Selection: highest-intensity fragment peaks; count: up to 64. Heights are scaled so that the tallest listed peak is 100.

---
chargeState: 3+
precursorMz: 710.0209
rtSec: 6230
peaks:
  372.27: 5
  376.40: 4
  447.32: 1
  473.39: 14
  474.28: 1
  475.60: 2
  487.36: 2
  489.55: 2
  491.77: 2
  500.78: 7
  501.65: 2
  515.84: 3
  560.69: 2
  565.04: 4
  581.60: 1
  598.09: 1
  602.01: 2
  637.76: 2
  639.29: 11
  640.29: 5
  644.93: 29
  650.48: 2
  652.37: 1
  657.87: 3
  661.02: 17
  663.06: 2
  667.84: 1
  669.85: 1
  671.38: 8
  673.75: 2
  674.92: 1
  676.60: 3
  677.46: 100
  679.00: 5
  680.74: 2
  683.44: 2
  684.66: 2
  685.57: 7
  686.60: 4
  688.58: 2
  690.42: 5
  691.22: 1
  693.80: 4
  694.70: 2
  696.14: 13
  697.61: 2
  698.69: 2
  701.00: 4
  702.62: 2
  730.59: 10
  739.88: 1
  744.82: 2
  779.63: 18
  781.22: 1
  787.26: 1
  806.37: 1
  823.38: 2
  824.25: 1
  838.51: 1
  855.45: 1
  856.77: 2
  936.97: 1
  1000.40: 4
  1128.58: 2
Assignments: 677.46: prec-H3PO4 3+; 779.63: b11-H3PO4 2+; 473.39: y2; 696.14: b10-H3PO4 2+; 639.29: b9-H3PO4 2+; 500.78: b6 2+; 372.27: b4 2+; 565.04: y7 2+; 1000.40: b6; 376.40: y1; 515.84: y7-H3PO4 2+; 688.58: b9 2+; 744.82: b10 2+; 474.28: y2 isotope
Best candidate: (+229.16)-RLEDEQPPT(+79.97)LS(+79.97)PK(+229.16)
Confidence: 99%
PTMs: a TMT 6/10/11-plex tag on the N-terminus, phosphorylation on T9, phosphorylation on S11 and a TMT 6/10/11-plex tag on K13
Molecular formula: C81[13C]8H150N20[15N]2O33P2
Calculated monoisotopic mass: 2127.0420 Da
Explained intensity: 53%
Bond coverage: 6 of 12
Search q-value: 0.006
Protein: Calcium-activated potassium channel subunit alpha-1 (Kcnma1, Q08460)
Residues: 701-713
Species: Mus musculus
Measured neutral mass: 2127.041 Da

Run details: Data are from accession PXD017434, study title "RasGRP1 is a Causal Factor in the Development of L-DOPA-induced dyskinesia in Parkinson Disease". Species of origin: Mus musculus. Experimental condition: material: striatum; treatment: L-DOPA; extract: phosphopeptide enrichment (Fe-NTA). The sample was digested using trypsin. Acquisition details: instrument Orbitrap Fusion, fragmentation CID. Expect fragment mass errors of up to 0.5 m/z.